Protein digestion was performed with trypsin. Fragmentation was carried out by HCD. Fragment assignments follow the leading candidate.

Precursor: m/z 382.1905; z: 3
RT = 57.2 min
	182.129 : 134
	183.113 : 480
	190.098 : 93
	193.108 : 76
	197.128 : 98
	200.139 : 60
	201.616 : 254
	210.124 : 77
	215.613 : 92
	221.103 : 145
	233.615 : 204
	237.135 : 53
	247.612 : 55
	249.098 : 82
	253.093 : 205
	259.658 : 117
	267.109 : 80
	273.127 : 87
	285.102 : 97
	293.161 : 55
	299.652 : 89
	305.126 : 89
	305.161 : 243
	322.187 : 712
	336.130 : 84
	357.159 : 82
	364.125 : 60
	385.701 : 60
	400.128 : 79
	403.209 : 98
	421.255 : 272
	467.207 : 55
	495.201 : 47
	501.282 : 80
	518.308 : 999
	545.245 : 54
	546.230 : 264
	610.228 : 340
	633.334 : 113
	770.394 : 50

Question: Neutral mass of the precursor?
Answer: Computed: 1143.550 Da. Method: (m/z − 1.00728) × 3.

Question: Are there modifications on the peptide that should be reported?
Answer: Yes, specifically oxidation on M3.

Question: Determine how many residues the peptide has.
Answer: 9 residues long.

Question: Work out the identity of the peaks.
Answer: 322.19: y2 | 421.26: y3 | 518.31: y4 | 259.66: y4 2+ | 633.33: y5 | 770.39: y6 | 385.70: y6 2+ | 305.16: y2-NH3 | 501.28: y4-NH3 | 210.12: b2-H2O | 357.16: b3-H2O | 495.20: b4-NH3 | 247.61: b4-H2O 2+ | 610.23: b5-NH3 | 305.13: b5-H2O 2+ | 200.14: a2 | 197.13: int PV | 253.09: int HD | 285.10: int M(+15.99)H | 400.13: int M(+15.99)HD

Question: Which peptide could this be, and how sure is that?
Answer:
1. QVM(+15.99)HDPVFR (confidence 0.99)

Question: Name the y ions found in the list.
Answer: y2, y3, y4, y5 and y6.